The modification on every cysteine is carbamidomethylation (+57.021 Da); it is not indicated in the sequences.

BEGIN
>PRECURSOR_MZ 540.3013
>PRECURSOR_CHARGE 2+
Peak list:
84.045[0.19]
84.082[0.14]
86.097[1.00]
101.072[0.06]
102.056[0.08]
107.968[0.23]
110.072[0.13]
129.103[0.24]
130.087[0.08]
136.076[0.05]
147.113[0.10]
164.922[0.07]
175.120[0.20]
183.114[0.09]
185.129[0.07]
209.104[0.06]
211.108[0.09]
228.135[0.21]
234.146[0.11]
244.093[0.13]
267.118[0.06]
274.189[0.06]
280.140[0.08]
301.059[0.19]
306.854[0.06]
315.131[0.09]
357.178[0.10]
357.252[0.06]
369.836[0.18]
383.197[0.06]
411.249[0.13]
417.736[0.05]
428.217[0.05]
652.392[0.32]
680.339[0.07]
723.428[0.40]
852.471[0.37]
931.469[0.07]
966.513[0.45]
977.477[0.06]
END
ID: INEAIQHVR
Conf.: confident, 99%
PTMs: none
Formula: C46H78N16O14
Error: -0.3 ppm
Intensity explained: 67%
Bond coverage: 7 of 8
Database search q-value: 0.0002
Fragment ions: 86.097 [immonium L/I], 966.513 [y8], 723.428 [y6], 852.471 [y7], 652.392 [y5], 228.135 [b2], 175.120 [y1], 84.045 [immonium E-H2O], 244.093 [NE internal], 411.249 [y3], 110.072 [immonium H], 357.178 [b3], 211.108 [b2-NH3], 315.131 [NEA internal], 102.056 [immonium E], 185.129 [AI internal], 101.072 [immonium Q], 274.189 [y2], 417.736 [y7-H2O^2], 428.217 [b4]

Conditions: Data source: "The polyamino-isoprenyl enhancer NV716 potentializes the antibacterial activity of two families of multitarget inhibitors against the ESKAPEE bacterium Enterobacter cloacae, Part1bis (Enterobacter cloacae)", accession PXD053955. Sample from Enterobacter cloacae. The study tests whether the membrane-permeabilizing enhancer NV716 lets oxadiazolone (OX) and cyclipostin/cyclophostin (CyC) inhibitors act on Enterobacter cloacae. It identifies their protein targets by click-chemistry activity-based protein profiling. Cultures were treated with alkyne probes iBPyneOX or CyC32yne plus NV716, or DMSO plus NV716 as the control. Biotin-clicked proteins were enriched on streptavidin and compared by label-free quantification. Recorded for this sample: strain: ATCC 23355; material: cell lysate; extract: streptavidin enrichment of click-labelled proteins. Cleaved with trypsin. Source instrument: Q Exactive Plus. Where isotope peaks gave a fragment's charge, it was converted to its singly charged m/z.